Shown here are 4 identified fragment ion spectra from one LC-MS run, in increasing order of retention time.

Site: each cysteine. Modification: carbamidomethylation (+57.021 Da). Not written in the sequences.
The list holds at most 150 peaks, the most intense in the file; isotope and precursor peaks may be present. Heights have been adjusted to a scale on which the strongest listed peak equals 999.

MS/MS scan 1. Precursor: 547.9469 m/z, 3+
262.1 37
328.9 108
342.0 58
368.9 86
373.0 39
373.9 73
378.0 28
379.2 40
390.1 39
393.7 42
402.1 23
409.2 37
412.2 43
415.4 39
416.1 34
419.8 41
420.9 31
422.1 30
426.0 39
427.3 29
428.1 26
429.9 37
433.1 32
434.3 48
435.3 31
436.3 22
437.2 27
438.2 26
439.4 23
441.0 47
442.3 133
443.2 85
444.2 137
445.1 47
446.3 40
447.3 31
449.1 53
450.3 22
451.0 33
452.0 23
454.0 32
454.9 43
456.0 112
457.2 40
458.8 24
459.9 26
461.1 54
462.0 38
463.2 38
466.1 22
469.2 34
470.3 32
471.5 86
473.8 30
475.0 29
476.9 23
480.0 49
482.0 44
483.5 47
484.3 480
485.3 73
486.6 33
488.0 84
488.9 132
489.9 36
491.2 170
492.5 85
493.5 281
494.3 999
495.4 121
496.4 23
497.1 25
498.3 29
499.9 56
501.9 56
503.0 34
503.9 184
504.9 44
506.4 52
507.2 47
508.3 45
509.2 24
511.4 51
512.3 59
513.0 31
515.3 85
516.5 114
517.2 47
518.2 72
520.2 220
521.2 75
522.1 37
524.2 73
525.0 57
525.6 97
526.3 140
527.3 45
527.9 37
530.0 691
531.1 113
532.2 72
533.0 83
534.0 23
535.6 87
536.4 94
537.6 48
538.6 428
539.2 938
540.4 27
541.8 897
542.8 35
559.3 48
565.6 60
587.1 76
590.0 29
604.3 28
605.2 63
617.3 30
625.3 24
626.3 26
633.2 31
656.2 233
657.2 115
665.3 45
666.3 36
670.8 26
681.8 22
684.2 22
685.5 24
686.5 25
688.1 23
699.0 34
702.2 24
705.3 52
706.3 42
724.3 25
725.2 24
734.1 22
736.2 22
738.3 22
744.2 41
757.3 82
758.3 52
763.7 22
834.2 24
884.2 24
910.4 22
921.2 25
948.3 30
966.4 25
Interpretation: LRHEEAM(+15.99)TPDAVVR selected as M+2 - fairly confident
Ions assigned:
656.2 y6
444.2 y4
442.3 b7 2+
657.2 y6 isotope
328.9 y6 2+ or b8 3+
536.4 b4
368.9 b6 2+
757.3 y7
758.3 y7 isotope
559.3 y5
445.1 y4 isotope
665.3 b5

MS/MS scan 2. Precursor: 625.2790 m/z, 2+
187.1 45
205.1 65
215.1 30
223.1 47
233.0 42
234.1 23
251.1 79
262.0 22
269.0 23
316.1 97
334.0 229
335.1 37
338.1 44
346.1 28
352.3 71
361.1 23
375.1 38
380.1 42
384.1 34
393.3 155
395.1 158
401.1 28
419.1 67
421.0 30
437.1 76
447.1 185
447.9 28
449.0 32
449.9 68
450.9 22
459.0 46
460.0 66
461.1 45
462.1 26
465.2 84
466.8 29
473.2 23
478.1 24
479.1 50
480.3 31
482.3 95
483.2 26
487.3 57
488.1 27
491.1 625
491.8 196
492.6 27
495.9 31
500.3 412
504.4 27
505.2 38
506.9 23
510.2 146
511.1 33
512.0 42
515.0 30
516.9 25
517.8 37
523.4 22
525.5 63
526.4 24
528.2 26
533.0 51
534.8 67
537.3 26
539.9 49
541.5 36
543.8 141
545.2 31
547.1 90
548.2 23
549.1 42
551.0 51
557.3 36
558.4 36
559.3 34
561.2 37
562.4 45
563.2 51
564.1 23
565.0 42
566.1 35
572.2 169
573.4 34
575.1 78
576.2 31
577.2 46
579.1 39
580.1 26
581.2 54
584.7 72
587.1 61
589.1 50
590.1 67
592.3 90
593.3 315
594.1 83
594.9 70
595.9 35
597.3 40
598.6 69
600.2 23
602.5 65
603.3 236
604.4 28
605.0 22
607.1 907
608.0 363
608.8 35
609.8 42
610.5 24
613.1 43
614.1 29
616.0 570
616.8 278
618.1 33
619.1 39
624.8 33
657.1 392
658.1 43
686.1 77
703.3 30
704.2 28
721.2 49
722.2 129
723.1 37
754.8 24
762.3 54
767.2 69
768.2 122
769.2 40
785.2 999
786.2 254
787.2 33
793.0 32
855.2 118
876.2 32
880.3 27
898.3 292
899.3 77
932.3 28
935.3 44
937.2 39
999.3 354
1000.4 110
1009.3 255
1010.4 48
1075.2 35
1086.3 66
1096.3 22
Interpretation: YSTIQM(+15.99)DGYR - confident
Ions assigned:
785.2 y6
491.1 y8-H2O 2+
616.0 parent-H2O 2+
500.3 y8 2+
657.1 y5
999.3 y8
593.3 b5
898.3 y7
786.2 y6 isotope
334.0 b3-H2O
447.1 b4-H2O
395.1 y3
393.3 y6 2+
510.2 y4
543.8 y9 2+
722.2 b6-H2O
768.2 y6-NH3
855.2 b7
1000.4 y8 isotope
465.2 b4
594.1 b5 isotope
899.3 y7 isotope
437.1 a4
767.2 y6-H2O
338.1 y2
658.1 y5 isotope
233.0 b2-H2O
769.2 y6-NH3 isotope
723.1 b6-H2O isotope
1075.2 b9
511.1 y4 isotope
447.9 b4-H2O isotope
880.3 y7-H2O

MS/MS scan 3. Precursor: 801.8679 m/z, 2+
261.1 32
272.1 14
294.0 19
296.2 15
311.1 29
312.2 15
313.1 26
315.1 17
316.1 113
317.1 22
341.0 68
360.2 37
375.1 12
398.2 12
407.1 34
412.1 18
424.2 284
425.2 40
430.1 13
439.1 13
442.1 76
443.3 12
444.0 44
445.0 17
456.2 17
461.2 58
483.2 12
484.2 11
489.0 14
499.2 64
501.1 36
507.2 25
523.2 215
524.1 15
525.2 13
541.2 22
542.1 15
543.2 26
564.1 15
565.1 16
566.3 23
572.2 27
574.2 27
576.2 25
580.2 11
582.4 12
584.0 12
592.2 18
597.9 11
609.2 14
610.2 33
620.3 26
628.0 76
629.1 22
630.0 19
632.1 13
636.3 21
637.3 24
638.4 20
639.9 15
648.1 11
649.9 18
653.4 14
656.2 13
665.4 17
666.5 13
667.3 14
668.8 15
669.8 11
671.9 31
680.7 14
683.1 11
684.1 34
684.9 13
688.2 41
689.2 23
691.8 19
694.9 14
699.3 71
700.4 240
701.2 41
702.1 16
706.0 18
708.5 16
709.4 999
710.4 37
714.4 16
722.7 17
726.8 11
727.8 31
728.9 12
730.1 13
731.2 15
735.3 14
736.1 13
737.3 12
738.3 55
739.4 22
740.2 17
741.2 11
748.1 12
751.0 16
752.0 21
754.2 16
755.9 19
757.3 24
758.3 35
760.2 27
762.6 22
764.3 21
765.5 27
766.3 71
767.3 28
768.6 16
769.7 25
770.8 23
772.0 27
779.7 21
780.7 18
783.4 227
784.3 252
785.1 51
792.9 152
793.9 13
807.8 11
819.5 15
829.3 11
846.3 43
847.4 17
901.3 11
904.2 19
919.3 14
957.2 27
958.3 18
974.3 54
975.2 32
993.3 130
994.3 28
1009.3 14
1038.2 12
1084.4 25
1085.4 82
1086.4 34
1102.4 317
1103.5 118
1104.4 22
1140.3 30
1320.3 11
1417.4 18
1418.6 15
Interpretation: ANPW(+31.99)QQFAETHNK - fairly confident
Ions assigned:
709.4 y11 2+
1102.4 y9
424.2 y7 2+
700.4 y11-H2O 2+
792.9 parent-H2O 2+
1103.5 y9 isotope
1085.4 y9-NH3
766.3 y12 2+
699.3 y6
499.2 y4
974.3 y8
846.3 y7
501.1 b4
610.2 y5-H2O
261.1 y2
1084.4 y9-H2O
757.3 b6
1104.4 b9
847.4 y7 isotope

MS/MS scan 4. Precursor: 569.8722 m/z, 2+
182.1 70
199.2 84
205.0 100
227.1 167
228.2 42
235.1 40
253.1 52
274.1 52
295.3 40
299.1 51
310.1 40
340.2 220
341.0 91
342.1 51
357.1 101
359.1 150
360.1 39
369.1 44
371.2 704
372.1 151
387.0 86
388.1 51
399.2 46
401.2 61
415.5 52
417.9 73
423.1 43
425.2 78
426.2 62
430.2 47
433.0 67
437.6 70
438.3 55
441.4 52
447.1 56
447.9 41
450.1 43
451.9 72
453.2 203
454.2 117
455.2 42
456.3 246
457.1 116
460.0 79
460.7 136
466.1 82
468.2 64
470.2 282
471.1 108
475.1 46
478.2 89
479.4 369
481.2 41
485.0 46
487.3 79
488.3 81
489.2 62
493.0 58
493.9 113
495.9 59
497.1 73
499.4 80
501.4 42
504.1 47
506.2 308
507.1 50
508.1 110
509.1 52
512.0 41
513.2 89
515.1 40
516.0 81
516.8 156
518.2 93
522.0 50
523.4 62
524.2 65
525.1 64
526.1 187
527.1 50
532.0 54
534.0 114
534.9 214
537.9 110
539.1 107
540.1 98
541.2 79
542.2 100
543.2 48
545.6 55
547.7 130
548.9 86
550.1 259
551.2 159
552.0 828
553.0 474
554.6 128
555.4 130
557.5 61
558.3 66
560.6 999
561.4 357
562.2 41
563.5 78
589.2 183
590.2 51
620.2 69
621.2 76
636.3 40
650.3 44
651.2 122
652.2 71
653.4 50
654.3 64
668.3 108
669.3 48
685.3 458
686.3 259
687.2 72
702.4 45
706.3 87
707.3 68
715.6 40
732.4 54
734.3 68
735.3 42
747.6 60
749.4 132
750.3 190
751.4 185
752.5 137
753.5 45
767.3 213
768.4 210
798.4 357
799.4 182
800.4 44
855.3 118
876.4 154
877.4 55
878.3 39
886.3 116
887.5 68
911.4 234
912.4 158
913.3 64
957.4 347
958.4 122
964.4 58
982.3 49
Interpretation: LLLINTVPVR selected as M+1 - confident
Ions assigned:
560.6 parent-H2O 2+
371.2 y3
685.3 y6
798.4 y7
470.2 y4
686.3 y6 isotope
456.3 y8 2+
911.4 y8
340.2 b3
767.3 b7
453.2 b4
750.3 b7-NH3
799.4 y7 isotope
227.1 b2
912.4 y8 isotope
372.1 y3 isotope
749.4 b7-H2O
471.1 y4 isotope
668.3 b6
274.1 y2
669.3 b6 isotope
650.3 b6-H2O

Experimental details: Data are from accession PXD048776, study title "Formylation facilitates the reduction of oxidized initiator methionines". Sample origin: Escherichia coli. Sample conditions: method: C18 nanoLC, Orbitrap Fusion Lumos, positive mode, DDA CID. The peptides result from digestion with trypsin. Fragmentation type: CID. Expect fragment mass errors of up to 0.5 m/z.